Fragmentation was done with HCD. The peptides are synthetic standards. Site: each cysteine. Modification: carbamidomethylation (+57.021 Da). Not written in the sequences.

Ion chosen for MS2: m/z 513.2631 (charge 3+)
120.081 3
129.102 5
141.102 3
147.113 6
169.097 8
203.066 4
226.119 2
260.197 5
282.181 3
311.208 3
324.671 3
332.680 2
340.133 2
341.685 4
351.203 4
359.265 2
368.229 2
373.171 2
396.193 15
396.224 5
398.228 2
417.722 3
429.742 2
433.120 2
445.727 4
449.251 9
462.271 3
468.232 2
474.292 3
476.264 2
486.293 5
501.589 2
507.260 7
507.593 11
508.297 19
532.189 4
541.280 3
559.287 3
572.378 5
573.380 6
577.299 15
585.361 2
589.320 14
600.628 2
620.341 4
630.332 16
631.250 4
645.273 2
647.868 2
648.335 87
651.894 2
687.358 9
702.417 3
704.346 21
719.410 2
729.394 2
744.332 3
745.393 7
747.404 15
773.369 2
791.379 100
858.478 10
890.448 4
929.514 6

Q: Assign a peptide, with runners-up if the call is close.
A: KFSVDAVSDDDVLK
Confidence: 0.99

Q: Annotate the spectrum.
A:
120.081 → F immonium
129.102 → y1-H2O
147.113 → y1
203.066 → int(SD)
260.197 → y2
324.671 → b6++
359.265 → y3
373.171 → int(SVDA)
396.193 → y7++
417.722 → b8++
433.120 → int(SDDD)
445.727 → y8++
462.271 → b4
474.292 → y4
507.260 → parent-H2O+++
507.593 → parent-NH3+++
559.287 → b5-H2O
577.299 → b5
589.320 → y5
620.341 → a6
648.335 → b6
704.346 → y6
719.410 → a7
729.394 → b7-H2O
747.404 → b7
773.369 → y7-H2O
791.379 → y7
890.448 → y8

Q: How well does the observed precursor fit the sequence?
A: From the calculated m/z, 513.2630, an error of +0.2 ppm follows.

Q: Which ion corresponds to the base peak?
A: At m/z 791.379: y7, corresponding to the last 7 residues (SDDDVLK), charge 1+.